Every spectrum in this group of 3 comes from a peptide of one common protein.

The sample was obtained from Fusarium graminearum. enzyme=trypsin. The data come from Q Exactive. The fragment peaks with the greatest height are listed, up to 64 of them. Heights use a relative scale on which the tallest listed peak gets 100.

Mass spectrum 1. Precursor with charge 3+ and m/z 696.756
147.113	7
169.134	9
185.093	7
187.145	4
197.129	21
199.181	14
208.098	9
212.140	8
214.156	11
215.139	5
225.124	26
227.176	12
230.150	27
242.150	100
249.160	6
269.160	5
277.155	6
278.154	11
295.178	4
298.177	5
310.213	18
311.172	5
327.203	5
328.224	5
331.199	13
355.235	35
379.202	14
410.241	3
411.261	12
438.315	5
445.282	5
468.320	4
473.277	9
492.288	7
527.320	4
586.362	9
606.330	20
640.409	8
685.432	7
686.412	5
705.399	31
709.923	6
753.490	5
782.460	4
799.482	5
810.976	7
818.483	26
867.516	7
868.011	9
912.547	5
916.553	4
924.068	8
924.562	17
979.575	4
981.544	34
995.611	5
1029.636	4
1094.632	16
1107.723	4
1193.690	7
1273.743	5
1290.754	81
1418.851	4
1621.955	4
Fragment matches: y1 +K at 147.113, y2 +M at 278.154, y3 +T at 379.202, y4 +L at 492.288, y5 +N at 606.330, y6 +V at 705.399, y7 +L at 818.483, y8 +Y at 981.544, y9 +I at 1094.632, y10 +V at 1193.690, y11 +P at 1290.754, y12 +K at 1418.851, y12(2+) at 709.923, y14(2+) +TT at 810.976, y15(2+) +I at 867.516, y16(2+) +L at 924.068, b2 +IQ at 242.150, b3 +L at 355.235, b4 +I at 468.320, b10 at 1107.723, y17-NH3(2+) at 979.575, b2-NH3 at 225.124, a2 at 214.156, internal-PV-CO at 169.134, internal-IT-CO at 187.145, internal-PV at 197.129, internal-LI-CO at 199.181, internal-TK-H2O at 212.140, internal-IT at 215.139, internal-LI at 227.176, internal-TK at 230.150, internal-IY-CO at 249.160, internal-IY at 277.155, internal-PVI at 310.213, internal-TKP at 327.203, internal-LIT at 328.224, internal-TTK at 331.199, internal-PVIY at 473.277, internal-PVIYL at 586.362, internal-PVIYLV at 685.432, y15(2+) 13C at 868.011, y16(2+) 13C at 924.562
Top hit: IQLITTKPVIYLVNLTMK
Reliability: 99%

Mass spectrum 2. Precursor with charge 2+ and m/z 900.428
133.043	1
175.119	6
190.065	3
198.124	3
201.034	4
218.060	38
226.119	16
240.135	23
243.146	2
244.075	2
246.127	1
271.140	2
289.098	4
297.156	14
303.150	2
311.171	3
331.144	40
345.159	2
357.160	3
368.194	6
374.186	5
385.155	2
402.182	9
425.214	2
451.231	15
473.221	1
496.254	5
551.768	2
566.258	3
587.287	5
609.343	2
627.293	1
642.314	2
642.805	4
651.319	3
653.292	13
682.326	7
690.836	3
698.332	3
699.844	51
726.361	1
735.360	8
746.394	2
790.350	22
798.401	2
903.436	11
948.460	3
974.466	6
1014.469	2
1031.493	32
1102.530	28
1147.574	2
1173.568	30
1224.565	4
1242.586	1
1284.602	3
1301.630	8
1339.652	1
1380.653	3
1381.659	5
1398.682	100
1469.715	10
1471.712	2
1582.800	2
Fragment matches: y1 +R at 175.119, y3 +FE at 451.231, y4 +D at 566.258, y5 +S at 653.292, y6 +H at 790.350, y7 +I at 903.436, y8 +A at 974.466, y9 +G at 1031.493, y10 +A at 1102.530, y10(2+) at 551.768, y11 +A at 1173.568, y11(2+) at 587.287, y12 +Q at 1301.630, y12(2+) at 651.319, y13 +P at 1398.682, y13(2+) at 699.844, y14 +A at 1469.715, y14(2+) at 735.360, y15 +L at 1582.800, b2 +GC[+57.0215] at 218.060, b3 +L at 331.144, b4 +A at 402.182, b6 +PQ at 627.293, b7 +A at 698.332, b12 at 1147.574, y9-NH3 at 1014.469, y12-NH3 at 1284.602, y12-H2O(2+) at 642.314, y12-NH3(2+) at 642.805, y13-NH3 at 1381.659, y13-H2O(2+) at 690.836, y14-H2O(2+) at 726.361, a2 at 190.065, a3 at 303.150, a4 at 374.186, internal-PQ-CO at 198.124, internal-PQ at 226.119, internal-QAA at 271.140, internal-APQ at 297.156, internal-C[+57.0215]LA at 345.159, internal-APQA at 368.194, internal-PQAAG at 425.214, internal-PQAAGA at 496.254, immonium C(cam) at 133.043
Top hit: GC[+57.0215]LAPQAAGAIHSDFER
Reliability: 99%

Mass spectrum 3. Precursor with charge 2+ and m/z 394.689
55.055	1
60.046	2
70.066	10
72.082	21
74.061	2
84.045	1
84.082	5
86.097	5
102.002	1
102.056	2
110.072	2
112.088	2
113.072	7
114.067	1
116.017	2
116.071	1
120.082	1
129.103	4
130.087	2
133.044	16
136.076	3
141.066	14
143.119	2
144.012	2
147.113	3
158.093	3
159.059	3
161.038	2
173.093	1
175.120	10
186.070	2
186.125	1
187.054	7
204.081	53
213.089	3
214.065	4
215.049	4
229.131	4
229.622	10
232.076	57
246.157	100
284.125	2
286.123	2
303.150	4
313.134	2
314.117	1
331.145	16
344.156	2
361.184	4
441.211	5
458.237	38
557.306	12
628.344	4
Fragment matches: y1 +R at 175.120, y2 +A at 246.157, y3 +D at 361.184, y4 +P at 458.237, y4(2+) at 229.622, y5 +V at 557.306, y6 +A at 628.344, b2 +C[+57.0215]A at 232.076, b3 +V at 331.145, y1-NH3 at 158.093, y2-NH3 at 229.131, y3-NH3 at 344.156, y4-NH3 at 441.211, b2-H2O at 214.065, b3-H2O at 313.134, a1 at 133.044, a2 at 204.081, a3 at 303.150, internal-PD at 213.089, internal-PDA at 284.125, immonium P at 70.066, immonium V at 72.082, immonium R-NH3 at 112.088
Top hit: C[+57.0215]AVPDAR
Reliability: 99%

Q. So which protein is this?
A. Obg-like ATPase 1 (FUG_LOCUS452761, A0A2H3GIU2, Gibberella zeae).

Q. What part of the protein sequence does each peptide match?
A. CAVPDAR (64-70), IQLITTKPVIYLVNLTMK (218-235), GCLAPQAAGAIHSDFER (328-344).

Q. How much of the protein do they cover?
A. 10% of the protein: 42 of 401 residues.